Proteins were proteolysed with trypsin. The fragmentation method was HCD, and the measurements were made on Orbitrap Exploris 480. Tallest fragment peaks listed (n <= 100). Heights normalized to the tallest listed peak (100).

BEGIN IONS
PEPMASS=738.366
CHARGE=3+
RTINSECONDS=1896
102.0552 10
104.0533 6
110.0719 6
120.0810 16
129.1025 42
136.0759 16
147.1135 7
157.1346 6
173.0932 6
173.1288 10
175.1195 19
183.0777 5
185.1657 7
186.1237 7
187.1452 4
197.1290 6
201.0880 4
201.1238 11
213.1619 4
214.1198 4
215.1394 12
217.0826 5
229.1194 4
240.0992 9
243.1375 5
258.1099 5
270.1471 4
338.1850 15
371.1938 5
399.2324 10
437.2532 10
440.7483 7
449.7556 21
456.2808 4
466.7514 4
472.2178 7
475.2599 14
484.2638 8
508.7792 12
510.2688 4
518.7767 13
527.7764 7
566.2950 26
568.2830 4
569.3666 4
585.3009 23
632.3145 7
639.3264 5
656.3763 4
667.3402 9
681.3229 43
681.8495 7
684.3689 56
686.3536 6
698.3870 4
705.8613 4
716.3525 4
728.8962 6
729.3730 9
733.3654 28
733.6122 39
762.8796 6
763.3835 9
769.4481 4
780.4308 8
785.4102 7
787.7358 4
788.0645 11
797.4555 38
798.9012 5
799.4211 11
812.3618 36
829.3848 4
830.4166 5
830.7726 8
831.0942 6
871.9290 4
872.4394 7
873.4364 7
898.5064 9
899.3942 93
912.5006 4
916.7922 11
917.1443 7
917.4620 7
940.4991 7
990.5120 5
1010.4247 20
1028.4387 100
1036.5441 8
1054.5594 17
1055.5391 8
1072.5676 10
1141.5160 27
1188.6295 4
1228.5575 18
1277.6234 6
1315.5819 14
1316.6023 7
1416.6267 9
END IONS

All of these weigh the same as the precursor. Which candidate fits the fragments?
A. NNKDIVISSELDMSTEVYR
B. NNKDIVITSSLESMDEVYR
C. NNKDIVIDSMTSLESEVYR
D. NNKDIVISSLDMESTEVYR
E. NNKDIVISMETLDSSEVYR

NNKDIVITSSLESMDEVYR, labeled B.

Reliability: very high, 99%
Peak assignments: 175.1195 = y1, 338.1850 = y2, 437.2532 = y3, 566.2950 = y4, 681.3229 = y5, 812.3618 = y6, 899.3942 = y7, 1028.4387 = y8, 1141.5160 = y9, 1228.5575 = y10, 1315.5819 = y11, 1416.6267 = y12, 472.2178 = b4, 585.3009 = b5, 684.3689 = b6, 797.4555 = b7, 399.2324 = b7++, 898.5064 = b8, 449.7556 = b8++, 1072.5676 = b10, 1010.4247 = y8-H2O, 667.3402 = b6-NH3, 780.4308 = b7-NH3, 440.7483 = b8-H2O++, 484.2638 = b9-H2O++, 1054.5594 = b10-H2O, 1055.5391 = b10-NH3, 527.7764 = b10-H2O++, 656.3763 = a6, 173.1288 = int(SL-CO), 185.1657 = int(IV-CO), 187.1452 = int(IT-CO), 197.1290 = int(IT-H2O), 201.1238 = int(SL), 213.1619 = int(IV), 215.1394 = int(IT), 217.0826 = int(ES), 229.1194 = int(DI), 456.2808 = int(KDIV), 102.0552 = immonium E, 104.0533 = immonium M, 136.0759 = immonium Y